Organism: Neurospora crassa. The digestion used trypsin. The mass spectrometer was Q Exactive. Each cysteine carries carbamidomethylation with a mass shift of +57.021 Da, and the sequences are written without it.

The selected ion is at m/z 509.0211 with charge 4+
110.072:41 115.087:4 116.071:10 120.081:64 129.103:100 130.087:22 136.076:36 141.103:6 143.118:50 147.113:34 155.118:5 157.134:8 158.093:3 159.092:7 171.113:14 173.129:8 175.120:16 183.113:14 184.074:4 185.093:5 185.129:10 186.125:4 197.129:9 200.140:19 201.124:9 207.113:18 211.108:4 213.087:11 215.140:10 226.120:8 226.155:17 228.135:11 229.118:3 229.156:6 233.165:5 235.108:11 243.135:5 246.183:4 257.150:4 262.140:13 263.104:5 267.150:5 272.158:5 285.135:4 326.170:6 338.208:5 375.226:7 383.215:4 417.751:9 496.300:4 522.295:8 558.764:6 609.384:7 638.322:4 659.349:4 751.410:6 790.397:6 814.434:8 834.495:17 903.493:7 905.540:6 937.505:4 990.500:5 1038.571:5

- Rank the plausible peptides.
  GLPKPDLANHSLMHFLDK
Estimated probability: 0.99
Not ruled out: none found

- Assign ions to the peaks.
  129.103: y1-H2O
120.081: imm F
143.118: a2
110.072: imm H
147.113: y1
130.087: y1-NH3
171.113: b2
262.140: y2
522.295: y4
903.493: y7
375.226: y3
326.170: int PDL
790.397: y6
990.500: y8
659.349: y5

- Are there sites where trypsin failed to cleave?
  No site was missed.